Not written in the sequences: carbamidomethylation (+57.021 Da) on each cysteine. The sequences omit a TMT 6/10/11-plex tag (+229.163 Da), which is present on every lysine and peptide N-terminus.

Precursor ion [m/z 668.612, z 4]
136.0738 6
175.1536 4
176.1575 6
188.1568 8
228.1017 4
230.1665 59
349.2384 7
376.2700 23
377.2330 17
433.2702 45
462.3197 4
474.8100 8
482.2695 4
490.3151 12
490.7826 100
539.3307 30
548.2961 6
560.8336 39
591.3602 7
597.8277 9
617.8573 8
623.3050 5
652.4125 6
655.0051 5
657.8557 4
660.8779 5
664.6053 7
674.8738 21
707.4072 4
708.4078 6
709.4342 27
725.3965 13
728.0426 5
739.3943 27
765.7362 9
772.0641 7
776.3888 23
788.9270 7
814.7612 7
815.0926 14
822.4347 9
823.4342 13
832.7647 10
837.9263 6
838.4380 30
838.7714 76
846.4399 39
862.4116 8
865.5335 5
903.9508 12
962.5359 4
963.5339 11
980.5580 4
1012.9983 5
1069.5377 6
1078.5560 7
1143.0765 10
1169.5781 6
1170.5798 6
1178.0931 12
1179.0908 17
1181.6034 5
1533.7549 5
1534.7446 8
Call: FLTKGDNNEVDDRGLYK
Estimated confidence: 0.99
Alternative assignments: none
Modifications: only the fixed ones
Calculated monoisotopic mass: 2670.4586 Da
Backbone bonds with an ion: 15 of 16
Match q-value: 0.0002
Protein match: Signal peptidase complex catalytic subunit SEC11C (Sec11c, Q9D8V7)
Position in protein: 123-139
Observed mass: 2670.419 Da
Residues the ladder does not order: G5-D6
Marked peaks: 490.78 = y(6)(2+); 230.17 = whole tag; 433.27 = y(5)(2+); 846.44 = b(11)(2+); 560.83 = b(6)(2+); 539.33 = y(2); 739.39 = b(9)(2+); 709.43 = y(4); 376.27 = y(1); 776.39 = y(11)(2+); 674.87 = b(8)(2+); 377.23 = b(1); 903.95 = b(12)(2+); 490.32 = b(2); 963.53 = y(6)-17; 597.83 = y(8)(2+); 765.74 = y(16)(3+); 474.81 = b(4)(2+); 1534.74 = y(11)-17; 617.86 = b(7)(2+); 862.41 = y(13)(2+); 349.24 = a(1); 591.36 = b(3); 1078.56 = y(7)-17; 788.93 = b(10)(2+); 136.07 = Y immonium; 652.41 = y(3); 548.30 = y(7)(2+); 837.93 = b(11)-17(2+); 728.04 = y(15)(3+); 655.01 = b(13)(3+); 1533.75 = y(11)-18; 865.53 = y(5); 980.56 = y(6); 482.27 = y(6)-17(2+); 462.32 = a(2)

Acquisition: The sample under study is from Mus musculus. Conditions of this sample: run type: fraction series; material: striatum; mixed conditions: vehicle + L-dopa and sitagliptin + L-dopa; fraction: fraction 11. The digest was prepared with trypsin. Acquisition details: instrument Orbitrap Exploris 240, fragmentation HCD.